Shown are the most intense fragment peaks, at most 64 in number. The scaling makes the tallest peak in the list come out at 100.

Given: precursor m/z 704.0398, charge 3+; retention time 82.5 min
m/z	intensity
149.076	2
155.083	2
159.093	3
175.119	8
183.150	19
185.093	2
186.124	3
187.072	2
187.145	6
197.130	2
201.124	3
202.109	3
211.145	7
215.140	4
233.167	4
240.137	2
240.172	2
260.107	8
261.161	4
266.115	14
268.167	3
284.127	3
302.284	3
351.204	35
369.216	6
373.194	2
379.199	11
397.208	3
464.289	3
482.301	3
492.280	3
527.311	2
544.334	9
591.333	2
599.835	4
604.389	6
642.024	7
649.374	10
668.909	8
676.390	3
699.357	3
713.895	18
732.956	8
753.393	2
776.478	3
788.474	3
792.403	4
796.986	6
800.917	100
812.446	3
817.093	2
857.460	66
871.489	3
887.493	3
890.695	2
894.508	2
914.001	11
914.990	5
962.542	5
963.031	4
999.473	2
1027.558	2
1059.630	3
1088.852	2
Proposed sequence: EGPIIC[Propionamide]EVQQLLGDNRVR - 90%
Modified residues: propionamide on C6
Formula: C89H152N28O29S
Precursor mass error: -1.2 ppm
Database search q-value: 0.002
Source protein: ATP synthase subunit beta, chloroplastic (atpB, D1J7B4)
Position in protein: 47-64
Taxon: Ectocarpus siliculosus
Interpreted peaks: 155.08: int GP, 175.12: y1, 183.15: int PI-CO, 187.07: b2, 211.15: int PI, 266.12: b3-H2O, 268.17: int GPI, 284.13: b3, 369.22: a4, 379.20: b4-H2O, 397.21: b4, 492.28: b5-H2O, 527.31: y4-NH3, 544.33: y4, 599.84: y10 2+, 642.02: y16 3+, 649.37: y11 2+, 699.36: y6-NH3, 713.90: y12 2+, 792.40: y13-NH3 2+, 800.92: y13 2+, 812.45: y7-NH3, 857.46: y14 2+, 914.00: y15 2+

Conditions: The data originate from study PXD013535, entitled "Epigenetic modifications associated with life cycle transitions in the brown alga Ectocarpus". Species: Ectocarpus siliculosus. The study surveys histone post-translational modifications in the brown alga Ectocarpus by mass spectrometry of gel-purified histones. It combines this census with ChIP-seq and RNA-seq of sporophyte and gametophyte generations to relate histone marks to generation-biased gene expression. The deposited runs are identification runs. The proteins had been digested by trypsin. Measured on Q Exactive HF-X (HCD).